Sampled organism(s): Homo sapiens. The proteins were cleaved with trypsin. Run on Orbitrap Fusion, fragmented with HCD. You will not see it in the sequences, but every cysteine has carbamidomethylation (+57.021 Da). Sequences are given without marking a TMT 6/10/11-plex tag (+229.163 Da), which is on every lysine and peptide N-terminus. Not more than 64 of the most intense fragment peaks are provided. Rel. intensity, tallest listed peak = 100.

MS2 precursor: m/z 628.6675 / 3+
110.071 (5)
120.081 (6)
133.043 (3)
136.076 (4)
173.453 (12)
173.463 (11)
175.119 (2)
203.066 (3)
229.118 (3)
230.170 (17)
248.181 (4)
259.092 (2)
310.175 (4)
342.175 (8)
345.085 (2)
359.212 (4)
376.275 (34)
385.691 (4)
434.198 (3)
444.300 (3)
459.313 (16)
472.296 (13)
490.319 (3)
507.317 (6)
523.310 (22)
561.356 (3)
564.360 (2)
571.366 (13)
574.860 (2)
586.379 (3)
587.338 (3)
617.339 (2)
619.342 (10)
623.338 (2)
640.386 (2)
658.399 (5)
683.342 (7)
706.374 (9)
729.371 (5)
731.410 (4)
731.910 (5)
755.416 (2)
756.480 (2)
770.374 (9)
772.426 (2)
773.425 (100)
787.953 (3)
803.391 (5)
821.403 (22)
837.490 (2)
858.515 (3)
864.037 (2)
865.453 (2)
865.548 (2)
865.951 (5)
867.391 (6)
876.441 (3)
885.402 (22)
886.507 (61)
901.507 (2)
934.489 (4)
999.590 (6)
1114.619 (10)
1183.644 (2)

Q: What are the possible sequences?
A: EIVSDLIDSCM[Oxidation]K
Certainty: near certain
Close rivals: none

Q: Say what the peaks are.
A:
imm C(cam): 133.043
int SD: 203.066
int DL: 229.118
intact tag: 230.170
y3-CH4SO 2+: 310.175
y3 2+: 342.175
b1: 359.212
y1: 376.275
y4 2+: 385.691
y5-H2O 2+: 434.198
a2: 444.300
y2-CH4SO: 459.313
b2: 472.296
y2: 523.310
b3: 571.366
y3-CH4SO: 619.342
b4-H2O: 640.386
b4: 658.399
y3: 683.342
y4-CH4SO: 706.374
b5-H2O: 755.416
y4: 770.374
b5: 773.425
y5-CH4SO: 821.403
a6: 858.515
y5-H2O: 867.391
y5: 885.402
b6: 886.507
y6-CH4SO: 934.489
b7: 999.590
b8: 1114.619
b9-H2O: 1183.644

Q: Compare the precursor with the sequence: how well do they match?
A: The m/z should be 628.6668 in theory, so the error is +1.1 ppm.